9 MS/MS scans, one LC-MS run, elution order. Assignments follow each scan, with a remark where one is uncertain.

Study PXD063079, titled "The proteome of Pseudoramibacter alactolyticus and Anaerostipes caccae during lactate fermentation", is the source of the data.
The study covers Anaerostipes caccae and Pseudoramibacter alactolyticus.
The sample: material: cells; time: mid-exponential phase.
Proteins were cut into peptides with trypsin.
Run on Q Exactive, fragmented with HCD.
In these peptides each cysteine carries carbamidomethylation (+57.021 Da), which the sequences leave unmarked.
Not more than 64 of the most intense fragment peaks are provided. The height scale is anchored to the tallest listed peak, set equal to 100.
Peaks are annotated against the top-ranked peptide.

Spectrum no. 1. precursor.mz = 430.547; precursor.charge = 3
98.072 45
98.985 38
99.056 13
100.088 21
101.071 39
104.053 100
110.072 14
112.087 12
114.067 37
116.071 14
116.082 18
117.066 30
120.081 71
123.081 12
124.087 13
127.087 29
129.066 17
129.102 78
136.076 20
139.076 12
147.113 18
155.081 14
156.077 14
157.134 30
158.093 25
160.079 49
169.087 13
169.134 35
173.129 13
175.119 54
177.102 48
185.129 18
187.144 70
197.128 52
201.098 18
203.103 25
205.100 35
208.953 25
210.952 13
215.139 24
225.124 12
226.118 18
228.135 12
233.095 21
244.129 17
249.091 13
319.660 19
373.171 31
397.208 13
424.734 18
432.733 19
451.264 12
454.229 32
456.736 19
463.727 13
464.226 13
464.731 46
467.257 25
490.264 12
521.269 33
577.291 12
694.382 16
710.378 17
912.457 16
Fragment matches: 175.119 y1 +R, 451.264 y3 +IY, 694.382 y5 +DK, 464.731 y7++ +AM(+31.99), 521.269 y8++ +L, 249.091 b2 +M(+15.99)T, 158.093 y1-NH3, 104.053 Imm-M, 112.087 Imm-R-NH3, 136.076 Imm-Y
Top hit: M(+15.99)TLAM(+31.99)DKIYR
Chance of being right: 0.55
Close rivals: n/a

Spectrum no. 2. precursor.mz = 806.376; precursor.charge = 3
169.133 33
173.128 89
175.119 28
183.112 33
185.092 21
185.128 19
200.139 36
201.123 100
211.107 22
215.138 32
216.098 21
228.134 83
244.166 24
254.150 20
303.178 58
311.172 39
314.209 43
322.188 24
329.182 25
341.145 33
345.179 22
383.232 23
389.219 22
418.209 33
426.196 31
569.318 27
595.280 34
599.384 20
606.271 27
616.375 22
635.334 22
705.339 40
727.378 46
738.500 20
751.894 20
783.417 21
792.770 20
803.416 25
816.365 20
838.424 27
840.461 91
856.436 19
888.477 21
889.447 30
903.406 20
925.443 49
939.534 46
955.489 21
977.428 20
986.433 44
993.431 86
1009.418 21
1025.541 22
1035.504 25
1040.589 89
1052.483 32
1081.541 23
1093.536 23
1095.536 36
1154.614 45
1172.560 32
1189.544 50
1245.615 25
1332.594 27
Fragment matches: 1172.560 y10, 1332.594 y11 +C, 816.365 y14++ +LAD, 986.433 y17++ +PDQ, 201.123 b2 +TV, 314.209 b3 +I, 977.428 y17-H2O++, 183.112 b2-H2O, 173.128 a2
Top hit: TVIMPDQLADCPMAHM(+15.99)VDLDK selected as M+1
Chance of being right: 0.50
Close rivals: TVIMPDQLADCPM(+15.99)AHMVDLDK selected as M+1 (confidence 0.25)
Too few site-determining ions to place the modification firmly.

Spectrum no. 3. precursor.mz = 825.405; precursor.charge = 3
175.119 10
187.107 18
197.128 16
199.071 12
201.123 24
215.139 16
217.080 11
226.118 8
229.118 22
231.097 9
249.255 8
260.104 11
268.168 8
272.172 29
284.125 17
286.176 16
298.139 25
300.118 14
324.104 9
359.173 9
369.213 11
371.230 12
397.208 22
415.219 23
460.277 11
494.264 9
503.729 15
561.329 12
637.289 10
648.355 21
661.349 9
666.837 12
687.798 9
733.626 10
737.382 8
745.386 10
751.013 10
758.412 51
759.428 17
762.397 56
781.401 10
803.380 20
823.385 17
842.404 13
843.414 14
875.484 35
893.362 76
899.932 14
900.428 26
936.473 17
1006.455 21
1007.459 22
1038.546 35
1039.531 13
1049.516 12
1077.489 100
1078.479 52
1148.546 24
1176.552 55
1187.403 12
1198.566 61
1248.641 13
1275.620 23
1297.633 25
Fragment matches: 460.277 y4, 561.329 y5 +T, 648.355 y6 +S, 762.397 y7 +N, 875.484 y8 +I, 1038.546 y9 +Y, 1198.566 y10 +C, 1297.633 y11 +V, 893.362 b7, 1006.455 b8 +L, 503.729 b8++, 1077.489 b9 +A, 1176.552 b10 +V, 1275.620 b11 +V, 1007.459 b17++, 371.230 y3-H2O, 201.123 internal-DL-CO, 229.118 internal-DL, 260.104 internal-VC, 324.104 internal-CY, 359.173 internal-VVC, 415.219 internal-TAEI
Top hit: VRDEYDDLAVVCYINSTAEIK selected as M+1
Chance of being right: 0.99
Close rivals: n/a
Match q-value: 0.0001

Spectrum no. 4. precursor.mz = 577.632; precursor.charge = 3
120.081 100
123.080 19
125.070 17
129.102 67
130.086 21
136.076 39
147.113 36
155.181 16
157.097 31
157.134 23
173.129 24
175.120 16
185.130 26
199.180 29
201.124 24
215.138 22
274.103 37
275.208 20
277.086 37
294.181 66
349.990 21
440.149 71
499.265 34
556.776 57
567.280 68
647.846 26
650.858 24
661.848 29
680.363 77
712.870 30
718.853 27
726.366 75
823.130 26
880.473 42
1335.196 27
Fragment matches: 147.113 y1 +K, 294.181 y2 +F, 567.280 y5 +SAD, 680.363 y6 +L, 880.473 y8 +SI, 277.086 b2 +M(+15.99)E, 440.149 b3 +Y, 129.102 y1-H2O, 130.086 y1-NH3, 173.129 internal-LS-CO, 201.124 internal-LS, 274.103 internal-SAD, 120.081 Imm-F, 136.076 Imm-Y
Top hit: M(+15.99)EYILSPSILSADFK selected as M+1
Chance of being right: 0.99
Close rivals: n/a
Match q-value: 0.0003

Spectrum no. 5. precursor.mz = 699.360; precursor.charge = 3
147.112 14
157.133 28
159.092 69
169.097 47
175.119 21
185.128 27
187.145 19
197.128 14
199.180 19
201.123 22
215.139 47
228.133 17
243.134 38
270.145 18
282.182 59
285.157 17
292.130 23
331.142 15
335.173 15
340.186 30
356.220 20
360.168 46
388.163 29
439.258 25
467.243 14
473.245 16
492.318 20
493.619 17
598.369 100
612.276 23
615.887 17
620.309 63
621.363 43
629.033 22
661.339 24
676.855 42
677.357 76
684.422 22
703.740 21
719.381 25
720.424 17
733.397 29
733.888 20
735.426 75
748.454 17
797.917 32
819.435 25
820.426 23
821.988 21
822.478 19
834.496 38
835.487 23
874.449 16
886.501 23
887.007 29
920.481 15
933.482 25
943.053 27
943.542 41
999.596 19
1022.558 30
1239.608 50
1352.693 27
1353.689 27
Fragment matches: 175.119 y1 +R, 598.369 y5, 735.426 y6 +H, 834.496 y7 +V, 1022.558 y9 +GM, 1239.608 y11 +GC, 620.309 y11++, 1352.693 y12 +L, 676.855 y12++, 733.397 y13++ +I, 797.917 y14++ +E, 388.163 b4, 612.276 b6-H2O, 360.168 a4, 331.142 internal-SGW, 356.220 internal-IEI, 159.092 Imm-W, 677.357 y12++ 13C, 1353.689 y12 13C
Top hit: GSGWIEILGCGMVHPNVLR selected as M+1
Chance of being right: 0.99
Close rivals: n/a
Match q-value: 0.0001

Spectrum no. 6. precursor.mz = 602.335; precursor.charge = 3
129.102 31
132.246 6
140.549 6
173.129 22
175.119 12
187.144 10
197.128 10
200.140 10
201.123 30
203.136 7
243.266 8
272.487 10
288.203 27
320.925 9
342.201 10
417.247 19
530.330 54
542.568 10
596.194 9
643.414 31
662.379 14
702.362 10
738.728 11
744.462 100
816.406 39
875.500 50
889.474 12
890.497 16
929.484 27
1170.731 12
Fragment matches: 175.119 y1 +R, 288.203 y2 +L, 417.247 y3 +E, 530.330 y4 +L, 643.414 y5 +L, 744.462 y6 +T, 875.500 y7 +M, 702.362 b7, 816.406 b8 +N, 929.484 b9 +L
Top hit: MKGQTGVNLMTLLELR selected as M+1
Chance of being right: 0.98
Close rivals: n/a
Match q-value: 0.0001

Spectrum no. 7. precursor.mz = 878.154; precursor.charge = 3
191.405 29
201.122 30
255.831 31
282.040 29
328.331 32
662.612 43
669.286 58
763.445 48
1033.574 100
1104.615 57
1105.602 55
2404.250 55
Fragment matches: 763.445 y7, 1033.574 y10 +GNV, 1104.615 y11 +A, 2404.250 y23, 201.122 internal-IS
Top hit: VKPLVVPM(+15.99)MISNMAAGNVSLAFGLR selected as M+1
Chance of being right: 0.20
Close rivals: VKPLVVPMM(+15.99)ISNMAAGNVSLAFGLR selected as M+1 (confidence 0.15); VKPLVVPMMISNM(+15.99)AAGNVSLAFGLR selected as M+1 (confidence 0.15)
Too few site-determining ions to place the modification firmly.

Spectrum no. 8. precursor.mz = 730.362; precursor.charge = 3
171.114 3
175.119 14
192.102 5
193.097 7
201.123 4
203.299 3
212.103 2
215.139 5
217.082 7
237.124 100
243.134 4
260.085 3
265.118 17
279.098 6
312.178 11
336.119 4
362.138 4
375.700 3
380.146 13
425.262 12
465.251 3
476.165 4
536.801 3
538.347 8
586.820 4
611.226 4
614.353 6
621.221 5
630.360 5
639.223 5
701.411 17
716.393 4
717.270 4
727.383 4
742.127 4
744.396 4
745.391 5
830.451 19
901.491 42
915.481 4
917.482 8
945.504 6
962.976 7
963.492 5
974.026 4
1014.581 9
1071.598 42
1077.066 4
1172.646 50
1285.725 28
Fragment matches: 175.119 y1 +R, 312.178 y2 +H, 425.262 y3 +I, 538.347 y4 +L, 701.411 y5 +Y, 830.451 y6 +E, 901.491 y7 +A, 1014.581 y8 +L, 1071.598 y9 +G, 1172.646 y10 +T, 586.820 y10++, 1285.725 y11 +L, 265.118 b2 +TY, 380.146 b3 +D, 716.393 y12-NH3++, 362.138 b3-H2O, 237.124 a2, 171.114 internal-GL, 215.139 internal-LT, 217.082 internal-DT, 279.098 internal-YD, 336.119 internal-DGY
Top hit: TYDTSDGYLTGLAEYLIHR selected as M+1
Chance of being right: 0.99
Close rivals: n/a
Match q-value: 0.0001

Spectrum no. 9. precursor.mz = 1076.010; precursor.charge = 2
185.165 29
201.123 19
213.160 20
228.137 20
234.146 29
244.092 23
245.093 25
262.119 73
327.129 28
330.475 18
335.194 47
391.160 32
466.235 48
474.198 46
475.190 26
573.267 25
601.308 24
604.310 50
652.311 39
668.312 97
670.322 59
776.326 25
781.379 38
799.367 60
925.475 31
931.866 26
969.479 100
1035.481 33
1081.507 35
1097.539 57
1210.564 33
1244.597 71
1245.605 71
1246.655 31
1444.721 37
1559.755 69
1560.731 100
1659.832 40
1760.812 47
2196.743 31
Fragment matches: 234.146 y2 +SK, 335.194 y3 +T, 466.235 y4 +M, 670.322 y6 +GF, 799.367 y7 +E, 969.479 y9 +GI, 1097.539 y10 +Q, 1244.597 y11 +F, 1444.721 y13 +SL, 1559.755 y14 +D, 262.119 b2 +FN, 391.160 b3 +E, 652.311 y6-H2O, 245.093 b2-NH3, 474.198 b4-H2O, 475.190 b4-NH3, 573.267 b5-H2O, 1035.481 b9-H2O, 201.123 internal-TV, 244.092 internal-NE, 1245.605 y11 13C
Top hit: FNETVDSLFQGIEGFMTSK selected as M+1
Chance of being right: 0.99
Close rivals: n/a
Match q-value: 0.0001